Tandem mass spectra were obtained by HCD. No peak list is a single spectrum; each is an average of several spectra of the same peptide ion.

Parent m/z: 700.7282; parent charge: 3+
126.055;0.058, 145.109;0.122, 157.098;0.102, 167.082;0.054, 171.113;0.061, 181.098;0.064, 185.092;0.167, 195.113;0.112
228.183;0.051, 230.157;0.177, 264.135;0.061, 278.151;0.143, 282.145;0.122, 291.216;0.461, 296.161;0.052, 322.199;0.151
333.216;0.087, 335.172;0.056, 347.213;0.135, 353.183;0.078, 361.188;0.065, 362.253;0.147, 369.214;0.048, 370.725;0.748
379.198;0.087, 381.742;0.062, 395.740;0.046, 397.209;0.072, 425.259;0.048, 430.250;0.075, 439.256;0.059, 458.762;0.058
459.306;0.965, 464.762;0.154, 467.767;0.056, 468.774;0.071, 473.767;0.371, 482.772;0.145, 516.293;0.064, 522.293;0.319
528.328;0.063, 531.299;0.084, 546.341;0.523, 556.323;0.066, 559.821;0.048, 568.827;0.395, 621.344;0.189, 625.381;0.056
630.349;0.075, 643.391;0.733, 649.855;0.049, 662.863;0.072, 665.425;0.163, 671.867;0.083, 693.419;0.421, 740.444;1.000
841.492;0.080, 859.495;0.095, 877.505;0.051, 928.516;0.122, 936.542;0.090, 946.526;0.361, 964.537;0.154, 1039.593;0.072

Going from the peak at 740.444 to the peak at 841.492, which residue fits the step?
The residue matching the gap of 101.048 is threonine (T), residue mass 101.048.

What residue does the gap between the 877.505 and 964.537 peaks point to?
Peak-to-peak difference 87.032; matches serine (S), residue mass 87.032.

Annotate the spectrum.
291.216 → y1+
362.253 → y2+
459.306 → y3+
230.157 → y3++
643.391 → y5+
322.199 → y5++
740.444 → y6+
370.725 → y6++
841.492 → y7+
1039.593 → y9+
568.827 → y10++
693.419 → b3+
347.213 → b3++
395.740 → b4++
877.505 → b5+
439.256 → b5++
964.537 → b6+
482.772 → b6++
531.299 → b7++
630.349 → b9++
528.328 → y4-H2O+
625.381 → y5-H2O+
559.821 → y10-H2O++
859.495 → b5-H2O+
430.250 → b5-H2O++
946.526 → b6-H2O+
473.767 → b6-H2O++
522.293 → b7-H2O++
621.344 → b9-H2O++
671.867 → b10-H2O++
665.425 → a3+
936.542 → a6+
157.098 → int. PS-CO
167.082 → int. PS-H2O
185.092 → int. PS
195.113 → int. PP
264.135 → int. SPP-H2O
278.151 → int. PPT-H2O
282.145 → int. SPP
296.161 → int. PPT
353.183 → int. PSPA
379.198 → int. PPSP
397.209 → int. PPTT
145.109 → intact tag

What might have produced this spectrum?
(+144.10)-EK(+144.10)FPSSPPTTPPSPAK(+144.10)
How sure: 0.99

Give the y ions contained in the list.
y1, y2, y3, y5, y6, y7, y9 and y10.

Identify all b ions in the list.
b3, b4, b5, b6, b7 and b9.

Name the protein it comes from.
Merozoite surface protein 1 (MSP1, Q8I0U8), residues 1471 to 1486.

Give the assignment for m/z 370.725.
m/z 370.725 corresponds to y6++, i.e. the last 6 residues (PPSPAK), charge 2+.